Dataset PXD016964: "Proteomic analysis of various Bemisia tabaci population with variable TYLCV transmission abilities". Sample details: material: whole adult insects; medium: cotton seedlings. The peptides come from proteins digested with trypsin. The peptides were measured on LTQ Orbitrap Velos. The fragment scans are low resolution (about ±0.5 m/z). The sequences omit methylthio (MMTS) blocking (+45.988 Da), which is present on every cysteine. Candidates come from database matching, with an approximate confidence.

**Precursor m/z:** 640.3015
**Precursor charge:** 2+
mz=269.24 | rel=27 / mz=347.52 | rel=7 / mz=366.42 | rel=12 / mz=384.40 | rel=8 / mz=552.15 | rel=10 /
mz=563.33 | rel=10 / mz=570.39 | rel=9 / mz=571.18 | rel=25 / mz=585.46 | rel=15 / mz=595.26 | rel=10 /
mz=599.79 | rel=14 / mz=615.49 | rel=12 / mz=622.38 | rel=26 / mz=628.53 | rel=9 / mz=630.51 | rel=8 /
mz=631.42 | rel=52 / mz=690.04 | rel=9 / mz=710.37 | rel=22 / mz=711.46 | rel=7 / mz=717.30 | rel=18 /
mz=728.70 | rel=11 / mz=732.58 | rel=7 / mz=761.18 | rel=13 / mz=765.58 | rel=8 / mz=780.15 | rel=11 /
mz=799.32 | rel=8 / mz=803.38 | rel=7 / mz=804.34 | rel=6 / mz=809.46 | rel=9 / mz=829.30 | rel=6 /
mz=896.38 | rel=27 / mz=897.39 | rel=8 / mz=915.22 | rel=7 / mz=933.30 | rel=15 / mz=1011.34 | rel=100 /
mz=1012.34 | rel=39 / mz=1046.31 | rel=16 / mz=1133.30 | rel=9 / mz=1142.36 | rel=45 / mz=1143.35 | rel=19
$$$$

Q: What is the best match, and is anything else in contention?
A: HMDSVFSELSK 99%

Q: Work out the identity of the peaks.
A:
| m/z | ion |
|---|---|
| 563.33 | y5 |
| 710.37 | y6 +F |
| 809.46 | y7 +V |
| 896.38 | y8 +S |
| 1011.34 | y9 +D |
| 1142.36 | y10 +M |
| 269.24 | b2 +HM |
| 570.39 | b5 +DSV |
| 717.30 | b6 +F |
| 933.30 | b8 +SE |
| 1046.31 | b9 +L |
| 1133.30 | b10 +S |
| 552.15 | b5-H2O |
| 915.22 | b8-H2O |
| 631.42 | parent-H2O 2+ |
| 711.46 | y6 isotope |
| 897.39 | y8 isotope |
| 1012.34 | y9 isotope |
| 1143.35 | y10 isotope |

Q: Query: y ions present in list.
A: y5, y6, y7, y8, y9 and y10.